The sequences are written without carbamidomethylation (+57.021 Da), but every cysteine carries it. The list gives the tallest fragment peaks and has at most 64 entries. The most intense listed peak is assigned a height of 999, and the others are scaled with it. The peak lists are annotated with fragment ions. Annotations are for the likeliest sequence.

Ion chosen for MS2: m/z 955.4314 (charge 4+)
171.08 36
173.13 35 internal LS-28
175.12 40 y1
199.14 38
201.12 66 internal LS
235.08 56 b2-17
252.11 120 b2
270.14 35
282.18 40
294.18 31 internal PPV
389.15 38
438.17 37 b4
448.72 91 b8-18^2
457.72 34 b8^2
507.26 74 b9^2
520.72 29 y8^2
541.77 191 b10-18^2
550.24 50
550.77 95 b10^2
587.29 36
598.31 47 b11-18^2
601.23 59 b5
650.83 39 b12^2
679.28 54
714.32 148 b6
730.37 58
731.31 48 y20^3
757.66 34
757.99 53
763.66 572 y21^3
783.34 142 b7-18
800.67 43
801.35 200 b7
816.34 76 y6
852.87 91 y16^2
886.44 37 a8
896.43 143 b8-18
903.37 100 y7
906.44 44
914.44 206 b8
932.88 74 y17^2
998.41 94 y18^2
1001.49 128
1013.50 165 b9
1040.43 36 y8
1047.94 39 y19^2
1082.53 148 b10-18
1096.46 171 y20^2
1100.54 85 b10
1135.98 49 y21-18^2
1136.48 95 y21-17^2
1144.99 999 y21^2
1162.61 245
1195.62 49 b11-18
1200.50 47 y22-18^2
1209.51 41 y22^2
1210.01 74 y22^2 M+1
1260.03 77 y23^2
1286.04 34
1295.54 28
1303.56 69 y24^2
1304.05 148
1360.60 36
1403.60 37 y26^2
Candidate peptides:
1. NHGEYLSLVSLSTEPPVMCHGGGPSTAHSH[Oxidation]EQCAR (99%)
Mods: oxidation on H30
Matched intensity: 81%
Bond coverage: 21 of 34
Stretches of unproven order: N1-H2, G3-E4, H20-A27, H30-A34

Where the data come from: Protein cleavage by trypsin. Acquisition was done on Orbitrap Fusion.